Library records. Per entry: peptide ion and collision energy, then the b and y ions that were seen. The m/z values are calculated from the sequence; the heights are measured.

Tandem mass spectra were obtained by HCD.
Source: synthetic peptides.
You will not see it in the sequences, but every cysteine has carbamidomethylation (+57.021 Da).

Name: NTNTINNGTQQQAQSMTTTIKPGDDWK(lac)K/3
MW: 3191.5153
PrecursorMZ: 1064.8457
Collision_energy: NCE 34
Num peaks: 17
147.113 53 y_1
216.098 561 b_2
330.141 70 b_3
347.229 185 y_2
431.188 224 b_4
533.308 187 y_3
648.335 146 y_4
917.436 999 y_7
1045.531 412 y_8
1211.089 116 y_21 2+
1259.663 120 y_10
1325.132 148 y_23 2+
1360.711 97 y_11
1461.758 100 y_12
1679.831 108 y_14
1807.890 70 y_15
1878.927 93 y_16

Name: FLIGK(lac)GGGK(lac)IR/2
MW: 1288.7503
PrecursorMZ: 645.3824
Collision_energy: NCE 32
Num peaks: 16
175.119 647 y_1
261.160 994 b_2
288.203 102 y_2
374.244 56 b_3
430.253 152 y_7 2+
458.764 48 y_8 2+
488.319 42 y_3
545.341 80 y_4
602.362 370 y_5
631.381 42 b_5
659.383 999 y_6
688.403 9 b_6
745.424 23 b_7
859.500 229 y_7
916.521 936 y_8
1029.605 160 y_9

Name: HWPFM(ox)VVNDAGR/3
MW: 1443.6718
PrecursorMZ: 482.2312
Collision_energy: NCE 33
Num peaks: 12
175.119 228 y_1
232.140 89 y_2
303.178 569 y_3
324.146 373 b_2
358.155 176 b_5 2+
418.204 228 y_4
532.247 999 y_5
568.267 440 b_4
631.316 502 y_6
715.302 236 b_5
730.384 265 y_7
814.370 132 b_6

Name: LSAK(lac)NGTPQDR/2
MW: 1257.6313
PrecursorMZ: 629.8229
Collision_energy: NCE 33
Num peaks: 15
175.119 247 y_1
201.123 194 b_2
272.160 170 b_3
290.146 40 y_2
472.277 59 b_4
494.246 80 y_8 2+
515.257 742 y_4
529.765 52 y_9 2+
542.767 104 b_10 2+
616.305 107 y_5
673.326 552 y_6
787.369 999 y_7
987.485 290 y_8
1058.522 254 y_9
1145.555 101 y_10

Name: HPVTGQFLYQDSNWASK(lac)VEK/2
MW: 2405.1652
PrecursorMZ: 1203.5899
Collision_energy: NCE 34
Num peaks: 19
147.113 229 y_1
235.119 999 b_2
276.155 299 y_2
334.187 183 b_3
375.224 363 y_3
575.340 393 y_4
620.315 183 b_6
662.372 574 y_5
733.409 331 y_6
880.468 224 b_8
919.488 163 y_7
1043.531 180 b_9
1120.563 150 y_9
1235.590 250 y_10
1286.616 148 b_11
1487.691 130 b_13
1526.712 146 y_12
1639.796 126 y_13
1831.840 181 b_16

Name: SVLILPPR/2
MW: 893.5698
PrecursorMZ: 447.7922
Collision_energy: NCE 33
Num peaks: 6
175.119 498 y_1
272.172 106 y_2
300.192 129 b_3
369.224 999 y_3
413.276 248 b_4
482.309 679 y_4

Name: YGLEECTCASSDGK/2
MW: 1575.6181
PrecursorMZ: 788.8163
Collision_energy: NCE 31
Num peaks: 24
147.113 193 y_1
204.134 526 y_2
221.092 965 b_2
319.161 241 y_3
334.176 591 b_3
362.650 11 y_7 2+
406.193 344 y_4
413.174 130 y_8 2+
463.219 351 b_4
493.225 694 y_5
557.711 73 y_10 2+
564.262 550 y_6
592.261 81 b_5
678.774 22 y_12 2+
707.285 70 y_13 2+
724.293 591 y_7
752.292 101 b_6
825.341 712 y_8
985.371 999 y_9
1084.407 39 b_9
1114.414 835 y_10
1243.457 510 y_11
1356.541 57 y_12
1413.562 219 y_13

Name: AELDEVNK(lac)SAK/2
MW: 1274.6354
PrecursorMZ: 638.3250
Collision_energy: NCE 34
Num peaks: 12
147.113 565 y_1
201.087 999 b_2
218.150 99 y_2
305.182 192 y_3
314.171 55 b_3
429.198 70 b_4
505.298 175 y_4
619.341 519 y_5
718.409 357 y_6
847.452 469 y_7
962.479 987 y_8
1075.563 739 y_9

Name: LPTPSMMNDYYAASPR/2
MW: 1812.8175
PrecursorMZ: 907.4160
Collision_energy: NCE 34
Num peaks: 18
175.119 723 y_1
211.144 824 b_2
272.172 999 y_2
312.192 362 b_3
359.204 339 y_3
430.241 235 y_4
501.278 446 y_5
664.341 352 y_6
751.824 142 y_13 2+
827.405 755 y_7
942.432 345 y_8
1056.474 589 y_9
1187.515 517 y_10
1318.555 196 y_11
1405.588 228 y_12
1502.640 421 y_13
1542.660 83 b_14
1603.688 95 y_14

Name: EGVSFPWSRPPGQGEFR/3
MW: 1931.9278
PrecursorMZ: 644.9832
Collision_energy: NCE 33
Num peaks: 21
175.119 127 y_1
187.071 124 b_2
226.119 15 y_3 2+
286.140 27 b_3
322.187 117 y_2
444.222 14 y_8 2+
508.251 9 y_4
522.273 21 y_9 2+
565.789 96 y_10 2+
572.283 20 b_10 2+
658.828 167 y_11 2+
693.331 7 y_6
707.355 999 y_12 2+
780.889 119 y_13 2+
790.384 15 y_7
824.405 308 y_14 2+
873.939 27 y_15 2+
887.437 136 y_8
902.450 27 y_16 2+
1143.558 7 b_10
1240.611 16 b_11